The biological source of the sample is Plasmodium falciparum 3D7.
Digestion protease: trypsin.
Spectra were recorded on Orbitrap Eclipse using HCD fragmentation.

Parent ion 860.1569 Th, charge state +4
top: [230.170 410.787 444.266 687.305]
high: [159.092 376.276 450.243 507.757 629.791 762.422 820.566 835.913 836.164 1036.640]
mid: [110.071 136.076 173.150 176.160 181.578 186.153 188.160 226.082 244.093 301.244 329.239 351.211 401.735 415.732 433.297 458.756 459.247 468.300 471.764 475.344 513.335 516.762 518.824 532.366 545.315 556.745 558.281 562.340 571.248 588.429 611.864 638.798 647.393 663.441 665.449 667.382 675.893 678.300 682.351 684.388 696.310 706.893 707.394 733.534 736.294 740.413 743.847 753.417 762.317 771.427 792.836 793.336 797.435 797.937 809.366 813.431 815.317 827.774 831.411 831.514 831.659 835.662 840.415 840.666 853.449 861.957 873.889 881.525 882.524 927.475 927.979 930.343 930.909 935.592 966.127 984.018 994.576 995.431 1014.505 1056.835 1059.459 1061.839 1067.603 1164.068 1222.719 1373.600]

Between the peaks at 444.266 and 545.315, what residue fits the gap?
Difference 101.049, in line with threonine (T) (residue mass 101.048).

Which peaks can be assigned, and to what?
376.276 y1 +K[TMT6plex], 733.534 y2 +K[TMT6plex], 820.566 y3 +S, 410.787 y3++, 935.592 y4 +D, 468.300 y4++, 1036.640 y5 +T, 518.824 y5++, 1222.719 y6 +W, 611.864 y6++, 675.893 y7++ +Q, 740.413 y8++ +E, 797.435 y9++ +N, 861.957 y10++ +E, 927.475 y11++ +M, 984.018 y12++ +L, 329.239 b1 +[TMT6plex]-V, 444.266 b2 +D, 545.315 b3 +T, 351.211 b4++ +R, 415.732 b5++ +E, 556.745 b7++ +S[Phospho]D, 736.294 b10++ +EDD, 792.836 b11++ +L, 667.382 y7-NH3++, 853.449 y10-NH3++, 684.388 b4-NH3, 813.431 b5-NH3, 450.243 b6-H3PO4++, 1014.505 b7-H3PO4, 507.757 b7-H3PO4++, 629.791 b9-H3PO4++, 1373.600 b10-H3PO4, 687.305 b10-H3PO4++, 743.847 b11-H3PO4++, 809.366 b12-H3PO4++, 873.889 b13-H3PO4++, 930.909 b14-H3PO4++, 995.431 b15-H3PO4++, 1059.459 b16-H3PO4++, 301.244 a1, 835.662 parent-H3PO4++++, 226.082 int. EN-H2O, 244.093 int. EN, 159.092 Imm-W, 230.170 intact tag, 793.336 b11++ 13C, 797.937 y9++ 13C, 835.913 parent-H3PO4++++ 13C, 836.164 parent-H3PO4++++ 13C2, 927.979 y11++ 13C

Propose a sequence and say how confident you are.
#1 [TMT6plex]-VDTRES[Phospho]DEDDLMENEQWTDSK[TMT6plex]K[TMT6plex], probability 99%

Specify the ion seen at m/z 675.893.
m/z 675.893 = y7++; the last 7 residues (QWTDSKK), charge 2+.

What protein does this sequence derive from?
RNA-binding protein, putative (PF3D7_1004400, Q8IJZ3), residues 847 to 868.